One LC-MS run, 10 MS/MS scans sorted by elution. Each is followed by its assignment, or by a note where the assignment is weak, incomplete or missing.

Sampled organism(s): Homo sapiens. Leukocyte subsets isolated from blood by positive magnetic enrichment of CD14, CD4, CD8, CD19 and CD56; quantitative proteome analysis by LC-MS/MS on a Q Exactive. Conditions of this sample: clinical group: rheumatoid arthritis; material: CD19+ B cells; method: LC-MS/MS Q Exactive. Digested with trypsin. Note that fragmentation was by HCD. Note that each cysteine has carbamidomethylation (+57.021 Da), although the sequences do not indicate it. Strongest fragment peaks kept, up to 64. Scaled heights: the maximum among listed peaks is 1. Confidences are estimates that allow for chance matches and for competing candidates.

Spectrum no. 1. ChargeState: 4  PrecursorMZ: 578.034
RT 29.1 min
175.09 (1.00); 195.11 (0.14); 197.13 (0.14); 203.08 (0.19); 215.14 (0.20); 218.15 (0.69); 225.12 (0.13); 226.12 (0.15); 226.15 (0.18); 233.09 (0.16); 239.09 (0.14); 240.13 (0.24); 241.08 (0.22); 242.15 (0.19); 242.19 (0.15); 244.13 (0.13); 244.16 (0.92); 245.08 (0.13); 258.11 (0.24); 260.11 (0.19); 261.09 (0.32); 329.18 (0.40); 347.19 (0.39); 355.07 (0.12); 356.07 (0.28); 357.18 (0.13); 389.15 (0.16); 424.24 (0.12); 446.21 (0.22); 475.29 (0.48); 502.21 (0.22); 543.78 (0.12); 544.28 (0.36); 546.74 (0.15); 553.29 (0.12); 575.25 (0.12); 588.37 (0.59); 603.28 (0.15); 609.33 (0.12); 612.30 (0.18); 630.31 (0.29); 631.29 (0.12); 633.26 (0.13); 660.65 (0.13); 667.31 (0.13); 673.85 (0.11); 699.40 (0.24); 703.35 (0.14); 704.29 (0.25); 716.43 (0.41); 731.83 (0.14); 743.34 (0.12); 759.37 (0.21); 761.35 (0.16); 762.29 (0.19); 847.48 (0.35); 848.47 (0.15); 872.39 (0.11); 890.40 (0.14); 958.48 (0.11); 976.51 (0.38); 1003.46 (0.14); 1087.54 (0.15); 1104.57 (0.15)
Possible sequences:
1) AMKDEEKMEIQEMQLKEAK: uncertain, 50%
2) AMKDEEKMELQEMQLKEAK: uncertain, 50%
The I/L forms fit the peaks equally well.
Identified fragments, taking the likeliest candidate: a2+ (175.09), b2+ (203.08), y2+ (218.15), int ME-CO (233.09), int IQ (242.15), int LK (242.19), int KD (244.13), int DE (245.08), int QE (258.11), int MQ (260.11), int ME (261.09), y3-H2O+ (329.18), y3+ (347.19), int QEM (389.15), y7++ (424.24), b4+ (446.21), y4+ (475.29), int KDEE (502.21), y9-H2O++ (543.78), y9-NH3++ (544.28), b9++ (546.74), b5+ (575.25), y5+ (588.37), b10++ (603.28), y10++ (609.33), b11++ (667.31), y11++ (673.85), y6-NH3+ (699.40), b6+ (704.29), y6+ (716.43), b12++ (731.83), y7+ (847.48), y8+ (976.51), y9-NH3+ (1087.54), y9+ (1104.57)

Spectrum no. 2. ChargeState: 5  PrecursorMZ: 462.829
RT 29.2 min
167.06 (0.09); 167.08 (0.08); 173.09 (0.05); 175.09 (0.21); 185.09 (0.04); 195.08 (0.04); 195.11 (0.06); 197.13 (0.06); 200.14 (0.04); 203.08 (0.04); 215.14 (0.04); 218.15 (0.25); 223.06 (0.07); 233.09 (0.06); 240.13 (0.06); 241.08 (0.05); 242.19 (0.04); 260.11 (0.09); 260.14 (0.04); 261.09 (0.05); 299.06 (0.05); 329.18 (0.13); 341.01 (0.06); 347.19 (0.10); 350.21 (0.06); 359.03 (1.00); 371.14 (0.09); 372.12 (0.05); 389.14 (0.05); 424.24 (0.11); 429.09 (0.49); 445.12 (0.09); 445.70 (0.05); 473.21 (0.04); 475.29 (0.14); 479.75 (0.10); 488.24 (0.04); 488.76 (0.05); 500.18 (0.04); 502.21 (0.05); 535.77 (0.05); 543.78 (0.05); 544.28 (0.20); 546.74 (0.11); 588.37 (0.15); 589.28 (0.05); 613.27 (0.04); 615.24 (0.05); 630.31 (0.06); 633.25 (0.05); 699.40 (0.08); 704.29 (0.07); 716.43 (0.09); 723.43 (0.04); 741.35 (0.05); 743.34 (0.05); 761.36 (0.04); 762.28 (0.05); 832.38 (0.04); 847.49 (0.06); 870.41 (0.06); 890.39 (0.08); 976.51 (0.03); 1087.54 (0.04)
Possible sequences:
1) AMKDEEKMELQEMQLKEAK with an M+1 precursor: probable, 90%
Identified fragments: a2+ (175.09), y2-H2O+ (200.14), b2+ (203.08), y2+ (218.15), y3-H2O+ (329.18), y3+ (347.19), y6-NH3++ (350.21), y7++ (424.24), b8-H2O++ (473.21), y4+ (475.29), y8-H2O++ (479.75), y8++ (488.76), int KDEE (502.21), y9-H2O++ (543.78), y9-NH3++ (544.28), b9++ (546.74), y5+ (588.37), y6-NH3+ (699.40), b6+ (704.29), y6+ (716.43), b7+ (832.38), y8+ (976.51), y9-NH3+ (1087.54)

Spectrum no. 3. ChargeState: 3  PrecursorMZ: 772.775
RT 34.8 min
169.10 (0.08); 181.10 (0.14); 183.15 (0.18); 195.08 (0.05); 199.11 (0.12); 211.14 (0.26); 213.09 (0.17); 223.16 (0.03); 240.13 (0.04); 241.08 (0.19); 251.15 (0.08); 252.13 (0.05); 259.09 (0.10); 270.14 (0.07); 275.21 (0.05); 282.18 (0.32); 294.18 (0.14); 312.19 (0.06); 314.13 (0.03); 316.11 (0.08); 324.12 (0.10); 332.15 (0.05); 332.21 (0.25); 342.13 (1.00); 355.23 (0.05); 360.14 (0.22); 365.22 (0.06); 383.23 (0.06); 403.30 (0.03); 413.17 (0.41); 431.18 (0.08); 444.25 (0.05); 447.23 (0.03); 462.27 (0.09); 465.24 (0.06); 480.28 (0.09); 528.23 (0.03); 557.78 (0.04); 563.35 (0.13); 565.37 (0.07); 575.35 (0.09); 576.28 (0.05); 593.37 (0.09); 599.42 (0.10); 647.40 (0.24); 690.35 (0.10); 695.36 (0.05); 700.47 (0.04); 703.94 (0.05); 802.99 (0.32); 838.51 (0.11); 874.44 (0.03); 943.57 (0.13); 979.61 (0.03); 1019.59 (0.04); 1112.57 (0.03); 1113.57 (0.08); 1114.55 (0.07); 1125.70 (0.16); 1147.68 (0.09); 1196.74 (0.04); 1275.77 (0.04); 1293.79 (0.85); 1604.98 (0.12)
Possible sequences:
1) [+42.0106]-SETAPLAPTIPAPAEKTPVKKK: secure, 99%
From protein: Histone H1.3 (H1-3, P16402); Location: 2-23
Identified fragments: int AP (169.10), int PT-H2O (181.10), int PL-CO (183.15), int PT (199.11), int PL (211.14), int APA (240.13), b2-H2O+ (241.08), int TAP-H2O (252.13), b2+ (259.09), int TAP (270.14), y2+ (275.21), int APL (282.18), int PTI-H2O (294.18), int PTI (312.19), a3+ (332.15), b3-H2O+ (342.13), b3+ (360.14), int TAPL (383.23), y3+ (403.30), b4-H2O+ (413.17), b4+ (431.18), int PLAPT (480.28), b5+ (528.23), y10++ (563.35), int PLAPTI (593.37), y5+ (599.42), y12++ (647.40), y6+ (700.47), y13++ (703.94), y15++ (802.99), y16++ (838.51), y18++ (943.57), y10+ (1125.70), y11+ (1196.74), y12-H2O+ (1275.77), y12+ (1293.79), y15+ (1604.98)

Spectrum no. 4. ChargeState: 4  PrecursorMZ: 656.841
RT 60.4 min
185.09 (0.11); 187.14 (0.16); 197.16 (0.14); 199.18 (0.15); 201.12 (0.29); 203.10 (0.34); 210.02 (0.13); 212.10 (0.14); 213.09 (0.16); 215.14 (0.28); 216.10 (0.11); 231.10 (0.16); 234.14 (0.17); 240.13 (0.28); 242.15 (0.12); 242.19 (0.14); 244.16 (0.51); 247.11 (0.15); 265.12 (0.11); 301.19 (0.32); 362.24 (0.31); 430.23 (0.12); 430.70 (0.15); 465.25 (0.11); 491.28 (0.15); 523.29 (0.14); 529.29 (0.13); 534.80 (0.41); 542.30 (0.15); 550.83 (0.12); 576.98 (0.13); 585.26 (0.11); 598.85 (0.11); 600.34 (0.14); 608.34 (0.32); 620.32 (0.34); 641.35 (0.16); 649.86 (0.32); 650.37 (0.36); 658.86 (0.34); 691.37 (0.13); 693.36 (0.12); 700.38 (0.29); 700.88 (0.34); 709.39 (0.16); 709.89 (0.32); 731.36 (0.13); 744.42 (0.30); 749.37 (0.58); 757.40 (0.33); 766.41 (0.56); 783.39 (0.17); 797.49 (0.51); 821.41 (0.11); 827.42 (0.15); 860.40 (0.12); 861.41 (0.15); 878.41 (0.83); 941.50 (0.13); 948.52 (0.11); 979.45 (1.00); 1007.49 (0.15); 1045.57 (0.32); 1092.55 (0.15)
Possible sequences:
1) KLLEDRIAEFTTNLTEEEEKSK with an M+1 precursor: probable, 90%
From protein: Myosin-9 (MYH9, P35579); Location: 995-1016
Identified fragments: int TT-H2O (185.09), int LT-CO (187.14), int TT (203.10), int TE-H2O (213.09), int LT (215.14), int TN (216.10), int TE (231.10), y2+ (234.14), b2+ (242.19), y3+ (362.24), y7-H2O++ (430.70), y4+ (491.28), b9++ (534.80), b10++ (608.34), y5+ (620.32), b11-H2O++ (649.86), b11++ (658.86), b12-H2O++ (700.38), b12-H2O++ isotope (700.88), b12++ (709.39), b12++ isotope (709.89), y6-H2O+ (731.36), y6+ (749.37), b13-H2O++ (757.40), b13++ (766.41), y7-H2O+ (860.40), y7+ (878.41), y8+ (979.45), y9+ (1092.55)

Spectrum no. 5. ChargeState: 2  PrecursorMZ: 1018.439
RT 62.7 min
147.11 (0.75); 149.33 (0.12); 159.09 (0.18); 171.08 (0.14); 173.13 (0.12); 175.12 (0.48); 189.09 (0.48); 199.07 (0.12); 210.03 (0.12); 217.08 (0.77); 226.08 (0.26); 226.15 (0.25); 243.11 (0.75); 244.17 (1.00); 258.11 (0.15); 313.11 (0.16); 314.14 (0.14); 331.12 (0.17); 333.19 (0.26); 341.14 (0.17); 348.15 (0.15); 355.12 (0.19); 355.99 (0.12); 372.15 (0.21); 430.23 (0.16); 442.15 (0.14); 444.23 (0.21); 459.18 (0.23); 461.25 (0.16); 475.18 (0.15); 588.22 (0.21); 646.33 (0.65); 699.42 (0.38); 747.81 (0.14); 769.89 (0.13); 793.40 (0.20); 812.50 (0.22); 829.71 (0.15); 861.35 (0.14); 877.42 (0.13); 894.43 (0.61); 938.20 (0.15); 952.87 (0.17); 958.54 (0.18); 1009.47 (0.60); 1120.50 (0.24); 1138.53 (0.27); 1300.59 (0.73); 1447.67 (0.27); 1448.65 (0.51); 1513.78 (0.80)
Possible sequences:
1) SENQEFYQDTFGQQWK with an M+1 precursor: probable, 90%
From protein: Heterogeneous nuclear ribonucleoprotein Q (SYNCRIP, O60506); Location: 608-623
Identified fragments: y1+ (147.11), immonium W (159.09), a2+ (189.09), b2-H2O+ (199.07), b2+ (217.08), int NQ (243.11), int QE (258.11), b3-H2O+ (313.11), int GQQ (314.14), b3+ (331.12), y2+ (333.19), int ENQ (372.15), b4-NH3+ (442.15), y3-NH3+ (444.23), b4+ (459.18), y3+ (461.25), b5+ (588.22), y5+ (646.33), y6+ (793.40), y7-NH3+ (877.42), y7+ (894.43), y8+ (1009.47), y9-NH3+ (1120.50), y10+ (1300.59), y11+ (1447.67)

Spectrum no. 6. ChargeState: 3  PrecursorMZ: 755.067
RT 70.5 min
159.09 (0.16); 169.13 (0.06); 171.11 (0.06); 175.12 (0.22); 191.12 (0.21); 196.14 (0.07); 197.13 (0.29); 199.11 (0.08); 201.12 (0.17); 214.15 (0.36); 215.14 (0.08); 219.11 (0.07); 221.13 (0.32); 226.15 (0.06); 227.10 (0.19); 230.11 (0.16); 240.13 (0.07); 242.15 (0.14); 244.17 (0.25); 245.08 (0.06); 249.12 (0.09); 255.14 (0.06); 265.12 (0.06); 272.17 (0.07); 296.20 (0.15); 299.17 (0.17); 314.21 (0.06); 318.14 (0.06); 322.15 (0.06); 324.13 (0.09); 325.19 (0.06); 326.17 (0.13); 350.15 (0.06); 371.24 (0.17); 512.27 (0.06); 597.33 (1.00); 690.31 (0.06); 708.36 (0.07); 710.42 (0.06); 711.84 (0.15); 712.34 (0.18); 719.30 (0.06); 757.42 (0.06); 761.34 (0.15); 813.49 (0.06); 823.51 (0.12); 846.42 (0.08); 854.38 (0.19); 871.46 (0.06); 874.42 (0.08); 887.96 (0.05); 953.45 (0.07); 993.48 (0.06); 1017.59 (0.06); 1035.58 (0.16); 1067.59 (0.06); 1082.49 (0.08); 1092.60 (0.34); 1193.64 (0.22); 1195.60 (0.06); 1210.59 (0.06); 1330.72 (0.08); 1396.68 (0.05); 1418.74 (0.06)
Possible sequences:
1) QLTQNFLSHTGPDLIPEVPR with an M+1 precursor: probable, 90%
From protein: G protein-coupled receptor kinase 6 (GRK6, P43250); Location: 104-123
Identified fragments: int VP-CO (169.13), y1+ (175.12), int VP (197.13), int PE-CO (199.11), int LS (201.12), a2+ (214.15), int LT (215.14), int PE (227.10), int TQ (230.11), b2+ (242.15), y2-NH3+ (255.14), y2+ (272.17), y5++ (299.17), b3-H2O+ (325.19), b3-NH3+ (326.17), y3+ (371.24), y5+ (597.33), y6+ (710.42), b13-NH3++ (711.84), b13-NH3++ isotope (712.34), y7+ (823.51), y16-NH3++ (887.96), y9+ (1035.58), y10+ (1092.60), y11+ (1193.64), b11-NH3+ (1210.59), y12+ (1330.72)

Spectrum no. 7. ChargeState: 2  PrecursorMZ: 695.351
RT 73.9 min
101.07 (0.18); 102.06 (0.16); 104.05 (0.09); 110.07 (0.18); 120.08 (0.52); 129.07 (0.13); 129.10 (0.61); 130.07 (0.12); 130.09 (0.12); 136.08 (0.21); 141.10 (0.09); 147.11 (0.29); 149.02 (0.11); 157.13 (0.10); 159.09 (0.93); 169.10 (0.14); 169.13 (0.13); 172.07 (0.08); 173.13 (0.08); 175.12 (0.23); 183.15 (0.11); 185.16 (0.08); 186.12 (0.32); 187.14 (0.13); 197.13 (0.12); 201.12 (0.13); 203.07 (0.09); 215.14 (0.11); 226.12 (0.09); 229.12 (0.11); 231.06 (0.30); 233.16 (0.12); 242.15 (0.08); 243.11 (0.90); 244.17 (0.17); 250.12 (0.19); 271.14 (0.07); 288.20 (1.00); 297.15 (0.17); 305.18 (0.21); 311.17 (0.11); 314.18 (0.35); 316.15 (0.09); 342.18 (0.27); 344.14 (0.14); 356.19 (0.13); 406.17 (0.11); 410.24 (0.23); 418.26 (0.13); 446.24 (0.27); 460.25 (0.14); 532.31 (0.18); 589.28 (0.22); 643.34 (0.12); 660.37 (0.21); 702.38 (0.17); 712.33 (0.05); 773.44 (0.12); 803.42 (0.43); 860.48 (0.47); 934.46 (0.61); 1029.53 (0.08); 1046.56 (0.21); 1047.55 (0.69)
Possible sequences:
1) AGNVLMTLEGDIR with an M+1 precursor: probable, 90%
From protein: Serine/threonine-protein kinase 10 (STK10, O94804); Location: 160-172
Identified fragments: a2+ (101.07), immonium E (102.06), immonium M (104.05), b2+ (129.07), y1+ (175.12), b3+ (243.11), int GNV (271.14), y2+ (288.20), a4+ (314.18), b4+ (342.18), y4+ (460.25), y6+ (702.38), y7+ (803.42), y8+ (934.46), y9-H2O+ (1029.53), y9+ (1047.55)
Another precursor seems to contribute: DDLWSIQNLGTK/2 at m/z 695.35, with y1+ (147.11), b2+ (231.06), y3+ (305.18), b3+ (344.14), y4+ (418.26), y5+ (532.31), y6+ (660.37), y7+ (773.44), y8+ (860.48), y9+ (1046.56)

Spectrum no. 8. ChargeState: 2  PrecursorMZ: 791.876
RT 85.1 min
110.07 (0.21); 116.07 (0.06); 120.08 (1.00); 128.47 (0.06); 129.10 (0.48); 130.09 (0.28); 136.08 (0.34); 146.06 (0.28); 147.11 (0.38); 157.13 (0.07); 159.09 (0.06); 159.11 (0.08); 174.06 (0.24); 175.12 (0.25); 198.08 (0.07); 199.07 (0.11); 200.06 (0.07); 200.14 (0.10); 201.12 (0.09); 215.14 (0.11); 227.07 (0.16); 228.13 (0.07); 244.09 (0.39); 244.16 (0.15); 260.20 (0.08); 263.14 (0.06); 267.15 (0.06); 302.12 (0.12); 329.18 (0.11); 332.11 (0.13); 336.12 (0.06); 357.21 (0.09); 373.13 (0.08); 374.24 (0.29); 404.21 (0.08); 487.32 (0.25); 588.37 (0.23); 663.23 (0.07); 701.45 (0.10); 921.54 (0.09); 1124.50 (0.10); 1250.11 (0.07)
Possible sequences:
1) [+43.0058]-MQDEDGYITLNIK: secure, 99%
From protein: C-type lectin domain family 1 member B (CLEC1B, Q9P126); Location: 1-13
Identified fragments: y1-H2O+ (129.10), y1-NH3+ (130.09), immonium Y (136.08), y1+ (147.11), y2+ (260.20), int TLN (329.18), y3-NH3+ (357.21), y3+ (374.24), y4+ (487.32), y5+ (588.37), y6+ (701.45), y8+ (921.54)

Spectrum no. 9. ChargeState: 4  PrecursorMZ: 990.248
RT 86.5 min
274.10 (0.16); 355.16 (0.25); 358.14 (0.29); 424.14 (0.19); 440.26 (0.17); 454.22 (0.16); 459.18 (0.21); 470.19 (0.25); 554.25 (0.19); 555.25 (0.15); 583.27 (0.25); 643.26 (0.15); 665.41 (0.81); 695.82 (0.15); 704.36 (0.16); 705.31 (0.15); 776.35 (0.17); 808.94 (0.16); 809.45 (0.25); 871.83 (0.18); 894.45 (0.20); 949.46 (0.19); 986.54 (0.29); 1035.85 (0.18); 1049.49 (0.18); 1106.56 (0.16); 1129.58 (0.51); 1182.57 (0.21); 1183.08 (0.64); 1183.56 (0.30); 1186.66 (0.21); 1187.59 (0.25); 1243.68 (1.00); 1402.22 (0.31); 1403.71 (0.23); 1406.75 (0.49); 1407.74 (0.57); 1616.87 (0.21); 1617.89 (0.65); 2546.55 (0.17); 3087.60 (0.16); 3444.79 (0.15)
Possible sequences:
1) NAGDTLPQEDLPLTKPEMFENPLYGSLSSFPKPAPR with an M+1 precursor: favoured, 80%
2) NAGDTLPQEDLPLTKPEMFEN[+0.9840]PLYGSLSSFPKPAPR: outside chance, 10%
From protein: Phosphatidylinositol 3,4,5-trisphosphate 5-phosphatase 1 (INPP5D, Q92835); Location: 999-1034
Identified fragments, taking the likeliest candidate: int GDT (274.10), int PQE (355.16), b4+ (358.14), y4+ (440.26), b5+ (459.18), int PQED (470.19), b6-H2O+ (554.25), b6-NH3+ (555.25), int PQEDL (583.27), y6+ (665.41), y15++ (808.94), y15++ isotope (809.45), y9+ (986.54), y21++ (1182.57), y11+ (1186.66), y12+ (1243.68), y25++ (1402.22), y13+ (1406.75), y15+ (1616.87)

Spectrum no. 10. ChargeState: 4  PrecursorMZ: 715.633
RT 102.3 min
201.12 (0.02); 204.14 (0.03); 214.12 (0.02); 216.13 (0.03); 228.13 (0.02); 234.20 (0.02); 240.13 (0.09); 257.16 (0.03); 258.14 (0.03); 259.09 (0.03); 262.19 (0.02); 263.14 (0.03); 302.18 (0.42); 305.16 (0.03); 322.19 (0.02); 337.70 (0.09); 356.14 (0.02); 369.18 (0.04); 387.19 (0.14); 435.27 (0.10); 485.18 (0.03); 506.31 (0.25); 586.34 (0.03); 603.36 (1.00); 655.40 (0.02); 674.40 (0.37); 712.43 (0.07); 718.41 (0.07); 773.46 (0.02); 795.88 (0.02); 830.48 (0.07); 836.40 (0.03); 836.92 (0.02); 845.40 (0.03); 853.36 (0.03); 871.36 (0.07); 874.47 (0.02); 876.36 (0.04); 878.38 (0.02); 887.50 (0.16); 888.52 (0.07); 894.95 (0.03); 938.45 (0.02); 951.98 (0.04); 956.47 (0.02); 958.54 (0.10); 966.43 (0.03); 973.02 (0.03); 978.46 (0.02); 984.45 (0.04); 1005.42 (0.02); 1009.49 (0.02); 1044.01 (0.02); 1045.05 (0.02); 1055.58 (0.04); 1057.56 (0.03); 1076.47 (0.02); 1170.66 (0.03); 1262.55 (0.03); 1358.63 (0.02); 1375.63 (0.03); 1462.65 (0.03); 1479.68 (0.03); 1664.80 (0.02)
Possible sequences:
1) EKEPEEELYDLSKVVLAGGVAPALFR: secure, 99%
From protein: Fermitin family homolog 3 (FERMT3, Q86UX7); Location: 154-179
Identified fragments: int LS (201.12), int GGV (214.12), int SK (216.13), int GVA (228.13), b2-H2O+ (240.13), b2+ (258.14), int EE (259.09), y5++ (302.18), y2-NH3+ (305.16), y2+ (322.19), y6++ (337.70), int EPE (356.14), b3-H2O+ (369.18), b3+ (387.19), y3+ (435.27), int EPEE (485.18), y4+ (506.31), y5-NH3+ (586.34), y5+ (603.36), y6+ (674.40), y7+ (773.46), b13++ (795.88), y8+ (830.48), b14-H2O++ (836.40), b14++ (845.40), b7-H2O+ (853.36), b7+ (871.36), y9+ (887.50), b15++ (894.95), y10+ (958.54), b8-H2O+ (966.43), b8+ (984.45), b10+ (1262.55), b11+ (1375.63), b12+ (1462.65)